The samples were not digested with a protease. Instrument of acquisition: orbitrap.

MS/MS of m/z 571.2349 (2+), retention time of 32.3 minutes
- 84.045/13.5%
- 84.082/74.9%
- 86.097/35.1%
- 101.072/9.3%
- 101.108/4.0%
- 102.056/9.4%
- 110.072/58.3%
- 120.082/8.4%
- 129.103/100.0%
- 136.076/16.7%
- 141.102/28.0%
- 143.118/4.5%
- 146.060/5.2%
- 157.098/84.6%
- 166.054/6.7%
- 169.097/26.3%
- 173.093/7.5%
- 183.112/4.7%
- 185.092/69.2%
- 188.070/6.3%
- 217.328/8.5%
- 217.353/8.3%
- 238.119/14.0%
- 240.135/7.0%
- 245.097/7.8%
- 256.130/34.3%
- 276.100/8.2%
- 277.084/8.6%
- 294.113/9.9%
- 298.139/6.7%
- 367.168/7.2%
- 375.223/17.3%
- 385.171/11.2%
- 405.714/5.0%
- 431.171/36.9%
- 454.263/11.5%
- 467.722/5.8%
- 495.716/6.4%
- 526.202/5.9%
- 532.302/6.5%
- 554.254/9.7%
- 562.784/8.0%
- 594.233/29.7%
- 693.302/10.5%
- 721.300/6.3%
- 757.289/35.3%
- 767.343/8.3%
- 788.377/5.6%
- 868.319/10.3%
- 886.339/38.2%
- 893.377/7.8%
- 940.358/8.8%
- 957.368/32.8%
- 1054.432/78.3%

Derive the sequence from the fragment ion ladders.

The precursor's neutral mass is 1140.455 Da, given m/z 571.2349 and charge 2+.

Beginning at water plus a proton (19.018), read the y ions from the C-terminus:
y1 166.054: +147.036 = M(+15.99)
y2 294.113: +128.059 = Q
y3 431.171: +137.058 = H
y4 594.233: +163.062 = Y
y5 757.289: +163.056 = Y
y6 886.339: +129.050 = E
y7 957.368: +71.029 = A
y8 1054.432: +97.064 = P
Gap from the last y ion to MH+: 87.03 = S

The b ions, taken from the N-terminus, build up from a proton (1.007):
b2 185.092: +184.085 = a gap that could be P + S
b3 256.130: +71.038 = A
b4 385.171: +129.041 = E

Matched to SPAEYYHQM[Oxidation], 1140.455 Da calc.

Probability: 0.99
Peak identities:
ion	m/z
a2+	157.098
y8+	1054.432
b2+	185.092
immonium H	110.072
y6+	886.339
y3+	431.171
y5+	757.289
b3+	256.130
y7+	957.368
y4+	594.233
internal-PA-CO	141.102
internal-PA	169.097
immonium Y	136.076
b3-H2O+	238.119
immonium E-H2O	84.045
b4+	385.171
y5-CH4SO+	693.302
y6-H2O+	868.319
y2+	294.113
immonium E	102.056
immonium Q	101.072
y7-NH3+	940.358
y2-NH3+	277.084
y2-H2O+	276.100
y7-CH4SO+	893.377
y1+	166.054
internal-PAE	298.139